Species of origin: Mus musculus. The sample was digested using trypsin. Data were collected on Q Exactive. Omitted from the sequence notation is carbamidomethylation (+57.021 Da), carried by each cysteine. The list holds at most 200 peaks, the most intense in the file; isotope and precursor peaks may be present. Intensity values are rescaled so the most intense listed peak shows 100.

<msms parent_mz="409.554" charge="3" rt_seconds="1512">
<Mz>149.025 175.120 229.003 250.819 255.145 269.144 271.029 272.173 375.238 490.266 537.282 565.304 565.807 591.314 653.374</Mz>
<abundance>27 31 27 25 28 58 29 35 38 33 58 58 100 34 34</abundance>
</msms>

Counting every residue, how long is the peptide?
The peptide has 11 residues.

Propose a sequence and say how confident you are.
PGRPEVTDVTR (prob. 99%)

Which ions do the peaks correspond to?
175.120 y1, 269.144 b5²⁺, 375.238 y3, 490.266 y4, 537.282 b5, 565.304 y10²⁺, 591.314 y5

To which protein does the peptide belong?
Titin (Ttn, A2ASS6), residues 30731 to 30741.

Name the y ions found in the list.
y1, y3, y4, y5 and y10.

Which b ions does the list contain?
b5.

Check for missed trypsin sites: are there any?
Zero.